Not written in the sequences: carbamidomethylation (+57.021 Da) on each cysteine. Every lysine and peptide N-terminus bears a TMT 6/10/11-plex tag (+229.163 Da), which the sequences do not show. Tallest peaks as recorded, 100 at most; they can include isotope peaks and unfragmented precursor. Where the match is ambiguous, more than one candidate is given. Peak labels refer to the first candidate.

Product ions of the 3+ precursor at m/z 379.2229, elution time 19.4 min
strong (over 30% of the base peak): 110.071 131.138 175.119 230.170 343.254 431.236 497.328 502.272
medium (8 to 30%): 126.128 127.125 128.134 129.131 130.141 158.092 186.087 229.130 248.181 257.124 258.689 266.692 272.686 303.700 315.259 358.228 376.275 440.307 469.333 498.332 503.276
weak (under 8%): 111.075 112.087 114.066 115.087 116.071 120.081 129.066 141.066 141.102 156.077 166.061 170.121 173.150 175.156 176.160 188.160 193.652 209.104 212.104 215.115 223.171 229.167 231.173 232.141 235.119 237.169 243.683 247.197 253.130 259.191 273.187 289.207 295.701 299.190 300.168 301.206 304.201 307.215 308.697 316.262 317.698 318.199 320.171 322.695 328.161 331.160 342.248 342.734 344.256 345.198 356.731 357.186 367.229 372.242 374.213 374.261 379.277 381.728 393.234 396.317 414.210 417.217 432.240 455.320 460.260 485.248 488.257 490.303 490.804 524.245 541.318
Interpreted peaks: [(110.07, "Imm-H"), (111.08, "Imm-H 13C"), (112.09, "Imm-R-NH3"), (126.13, "tag reporter"), (127.13, "tag reporter"), (128.13, "tag reporter"), (129.07, "AG internal"), (129.13, "tag reporter"), (130.14, "tag reporter"), (131.14, "tag reporter"), (158.09, "y(1)-NH3"), (175.12, "y(1)"), (186.09, "AGG internal"), (209.10, "HA internal"), (229.13, "y(2)-NH3"), (230.17, "intact tag"), (231.17, "intact tag 13C"), (257.12, "AGGA internal"), (300.17, "y(3)-NH3"), (315.26, "a(1)"), (316.26, "a(1) 13C"), (317.70, "b(4)++"), (318.20, "b(4)++ 13C"), (320.17, "y(7)++"), (343.25, "b(1)"), (344.26, "b(1) 13C"), (357.19, "y(4)-NH3"), (374.21, "y(4)"), (381.73, "b(6)++"), (414.21, "y(5)-NH3"), (431.24, "y(5)"), (432.24, "y(5) 13C"), (440.31, "b(2)"), (469.33, "a(3)"), (485.25, "y(6)-NH3"), (497.33, "b(3)"), (498.33, "b(3) 13C"), (502.27, "y(6)"), (503.28, "y(6) 13C")]
Proposed sequence: LPGHAGGAAR
Chance of being right: 0.99
Calculated mass: 1134.6461 Da; Precursor mass error: +0.7 ppm; Cleavages seen: 7 of 9; Taxon: Mus musculus; Precursor neutral mass: 1134.647 Da; Residues whose order the peaks leave open: G7-A9

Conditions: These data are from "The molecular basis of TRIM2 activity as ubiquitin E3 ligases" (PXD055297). Organisms in this study: Homo sapiens and Mus musculus. Recorded for this sample: method: TMT isobaric labelling, high pH reversed-phase fractionation, nanoLC-MS/MS DDA; fraction: fraction 11. Digest: trypsin. Fragmentation by HCD.